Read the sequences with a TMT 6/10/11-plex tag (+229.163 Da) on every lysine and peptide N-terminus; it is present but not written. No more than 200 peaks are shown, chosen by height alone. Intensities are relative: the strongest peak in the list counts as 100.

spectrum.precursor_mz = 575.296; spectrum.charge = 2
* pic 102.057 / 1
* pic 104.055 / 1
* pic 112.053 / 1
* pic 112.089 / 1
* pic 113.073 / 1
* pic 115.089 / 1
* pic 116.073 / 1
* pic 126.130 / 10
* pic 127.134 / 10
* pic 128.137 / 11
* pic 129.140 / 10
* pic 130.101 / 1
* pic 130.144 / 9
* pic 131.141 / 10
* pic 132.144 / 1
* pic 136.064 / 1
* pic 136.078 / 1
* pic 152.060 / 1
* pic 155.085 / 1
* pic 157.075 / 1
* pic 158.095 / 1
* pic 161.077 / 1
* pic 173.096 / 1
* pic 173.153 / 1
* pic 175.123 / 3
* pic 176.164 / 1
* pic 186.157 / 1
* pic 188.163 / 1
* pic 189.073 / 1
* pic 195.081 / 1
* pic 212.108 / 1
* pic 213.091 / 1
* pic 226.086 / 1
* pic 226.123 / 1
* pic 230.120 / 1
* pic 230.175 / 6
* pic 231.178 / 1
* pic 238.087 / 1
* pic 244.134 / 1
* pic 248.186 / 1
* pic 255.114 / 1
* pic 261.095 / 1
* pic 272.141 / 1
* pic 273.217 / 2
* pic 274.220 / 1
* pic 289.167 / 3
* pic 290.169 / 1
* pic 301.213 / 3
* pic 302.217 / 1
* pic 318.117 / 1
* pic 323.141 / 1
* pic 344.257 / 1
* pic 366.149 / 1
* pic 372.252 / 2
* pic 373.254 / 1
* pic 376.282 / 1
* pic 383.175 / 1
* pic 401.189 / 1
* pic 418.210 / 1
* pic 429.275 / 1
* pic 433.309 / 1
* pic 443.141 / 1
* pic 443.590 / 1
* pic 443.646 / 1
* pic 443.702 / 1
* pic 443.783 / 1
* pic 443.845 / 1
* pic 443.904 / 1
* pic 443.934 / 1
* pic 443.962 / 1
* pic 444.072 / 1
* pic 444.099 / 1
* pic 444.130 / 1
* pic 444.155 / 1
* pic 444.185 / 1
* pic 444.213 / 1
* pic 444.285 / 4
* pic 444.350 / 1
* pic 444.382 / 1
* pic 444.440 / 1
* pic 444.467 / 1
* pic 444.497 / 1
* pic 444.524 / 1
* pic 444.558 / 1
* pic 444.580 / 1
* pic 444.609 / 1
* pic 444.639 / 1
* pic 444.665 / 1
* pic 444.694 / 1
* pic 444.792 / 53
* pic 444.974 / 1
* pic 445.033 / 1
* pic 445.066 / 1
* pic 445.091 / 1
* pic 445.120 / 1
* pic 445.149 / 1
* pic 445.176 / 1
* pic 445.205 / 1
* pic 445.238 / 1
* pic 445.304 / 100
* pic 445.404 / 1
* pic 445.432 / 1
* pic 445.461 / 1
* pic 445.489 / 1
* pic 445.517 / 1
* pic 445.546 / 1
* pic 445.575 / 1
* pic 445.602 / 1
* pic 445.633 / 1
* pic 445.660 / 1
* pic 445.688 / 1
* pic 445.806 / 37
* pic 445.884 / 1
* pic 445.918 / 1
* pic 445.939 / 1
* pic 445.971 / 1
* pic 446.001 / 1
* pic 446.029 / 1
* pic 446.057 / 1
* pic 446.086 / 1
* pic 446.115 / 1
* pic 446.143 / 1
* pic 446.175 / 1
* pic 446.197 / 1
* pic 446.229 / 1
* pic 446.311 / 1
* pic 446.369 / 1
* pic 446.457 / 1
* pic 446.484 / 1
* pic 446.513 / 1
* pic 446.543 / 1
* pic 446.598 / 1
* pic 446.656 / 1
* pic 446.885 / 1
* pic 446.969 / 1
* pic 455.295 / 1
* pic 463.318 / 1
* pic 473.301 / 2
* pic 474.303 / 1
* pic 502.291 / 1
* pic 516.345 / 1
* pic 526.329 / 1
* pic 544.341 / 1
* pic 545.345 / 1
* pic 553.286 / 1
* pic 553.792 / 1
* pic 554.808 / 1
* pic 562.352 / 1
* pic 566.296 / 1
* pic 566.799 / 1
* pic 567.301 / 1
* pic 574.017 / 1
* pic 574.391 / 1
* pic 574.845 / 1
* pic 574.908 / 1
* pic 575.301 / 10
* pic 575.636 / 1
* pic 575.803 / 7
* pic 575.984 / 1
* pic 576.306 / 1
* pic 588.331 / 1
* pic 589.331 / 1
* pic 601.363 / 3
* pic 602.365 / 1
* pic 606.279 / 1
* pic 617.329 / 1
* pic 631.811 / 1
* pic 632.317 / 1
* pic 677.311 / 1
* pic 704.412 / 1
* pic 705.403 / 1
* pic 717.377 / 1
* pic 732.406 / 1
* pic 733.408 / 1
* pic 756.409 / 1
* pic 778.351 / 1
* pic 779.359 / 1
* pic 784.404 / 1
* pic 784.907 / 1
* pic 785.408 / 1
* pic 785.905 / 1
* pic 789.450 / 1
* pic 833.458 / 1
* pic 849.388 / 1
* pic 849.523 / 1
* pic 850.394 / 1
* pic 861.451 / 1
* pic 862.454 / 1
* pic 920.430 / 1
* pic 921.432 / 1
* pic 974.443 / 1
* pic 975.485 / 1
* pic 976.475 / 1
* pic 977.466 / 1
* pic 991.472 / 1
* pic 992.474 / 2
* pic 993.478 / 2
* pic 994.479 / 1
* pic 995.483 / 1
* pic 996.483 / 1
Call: AATAGMENR (fairly confident)
Calculated monoisotopic mass: 1148.5811 Da; Intensity explained: 55%; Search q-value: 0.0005; Stretches of unproven order: none
Matched peaks:
a(3)	445.304
reporter ion	128.137
reporter ion	131.141
precursor 2+	575.301
reporter ion	127.134
reporter ion	129.140
reporter ion	126.130
reporter ion	130.144
precursor 2+ 13C	575.803
y(2)	289.167
b(5)	601.363
b(1)	301.213
a(1)	273.217
b(3)	473.301
y(2)-NH3	272.141
precursor 2+ 13C2	576.306
imm M	104.055
y(1)-NH3	158.095
b(5) 13C	602.365
y(8)	849.388
b(8)	975.485
y(7)	778.351
y(6)	677.311
b(1) 13C	302.217
y(2) 13C	290.169
y(5)	606.279
b(3) 13C	474.303
reporter ion 13C	132.144
y(8) 13C	850.394
precursor-H2O 2+	566.296
y(7) 13C	779.359
a(1) 13C	274.220
y(3)	418.210

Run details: A single TMT-labelled proteomics run of an Erwinia sample, apparently testing acquisition settings (Top10 HCD, isolation width 2, stepped collision energy 45, 60 min gradient). Protease used: trypsin. How were the ions fragmented? By HCD.